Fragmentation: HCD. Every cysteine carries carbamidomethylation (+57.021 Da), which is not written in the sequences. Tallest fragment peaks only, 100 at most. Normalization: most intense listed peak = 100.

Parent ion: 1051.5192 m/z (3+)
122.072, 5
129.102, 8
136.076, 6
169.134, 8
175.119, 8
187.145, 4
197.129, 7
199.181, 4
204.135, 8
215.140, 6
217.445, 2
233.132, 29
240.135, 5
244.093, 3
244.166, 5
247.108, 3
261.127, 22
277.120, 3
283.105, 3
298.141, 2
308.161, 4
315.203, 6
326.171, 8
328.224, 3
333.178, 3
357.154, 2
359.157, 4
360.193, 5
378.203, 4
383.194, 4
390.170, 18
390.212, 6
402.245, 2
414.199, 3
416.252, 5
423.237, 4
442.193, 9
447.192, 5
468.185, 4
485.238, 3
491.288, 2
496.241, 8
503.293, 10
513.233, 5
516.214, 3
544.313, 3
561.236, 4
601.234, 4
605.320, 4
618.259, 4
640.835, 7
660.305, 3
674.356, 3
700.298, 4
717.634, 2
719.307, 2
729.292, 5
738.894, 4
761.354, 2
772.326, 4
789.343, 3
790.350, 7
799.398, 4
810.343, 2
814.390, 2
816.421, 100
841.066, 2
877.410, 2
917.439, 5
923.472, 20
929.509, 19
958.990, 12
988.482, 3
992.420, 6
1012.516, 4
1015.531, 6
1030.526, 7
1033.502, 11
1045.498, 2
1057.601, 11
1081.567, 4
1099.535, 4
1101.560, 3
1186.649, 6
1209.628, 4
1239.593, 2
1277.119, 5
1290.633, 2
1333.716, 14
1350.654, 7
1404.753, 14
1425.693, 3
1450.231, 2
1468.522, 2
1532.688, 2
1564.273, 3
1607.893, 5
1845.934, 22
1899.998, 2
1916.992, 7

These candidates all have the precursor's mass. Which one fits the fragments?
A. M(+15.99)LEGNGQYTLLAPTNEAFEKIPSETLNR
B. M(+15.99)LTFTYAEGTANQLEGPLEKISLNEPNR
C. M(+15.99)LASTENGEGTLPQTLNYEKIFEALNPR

A, i.e. M(+15.99)LEGNGQYTLLAPTNEAFEKIPSETLNR. Matching the b and y ions to the spectrum gives 20 for A, 2 for B and 3 for C.

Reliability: 0.99
What each peak is: Imm-Y = 136.076; y1 = 175.119; internal-TL-CO = 187.145; b2-CH4SO = 197.129; internal-TL = 215.140; a2 = 233.132; internal-NE = 244.093; b2 = 261.127; internal-FE = 277.120; y5-NH3^2+ = 308.161; b3-CH4SO = 326.171; internal-TLL = 328.224; internal-GNGQ = 357.154; y6^2+ = 360.193; internal-YTL = 378.203; b4-CH4SO = 383.194; b3 = 390.170; y3 = 402.245; internal-LEGN = 414.199; internal-PTNE = 442.193; b4 = 447.192; internal-YTLL = 491.288; y4 = 503.293; internal-PTNEA = 513.233; b5 = 561.236; b6-NH3 = 601.234; b6 = 618.259; internal-PTNEAF = 660.305; b7-NH3 = 729.292; y7-NH3 = 799.398; y7 = 816.421; y16^2+ = 923.472; y8 = 929.509; y17^2+ = 958.990; b9-H2O = 992.420; y18^2+ = 1015.531; y9 = 1057.601; y10 = 1186.649; y11 = 1333.716; y12 = 1404.753; y16 = 1845.934; y17 = 1916.992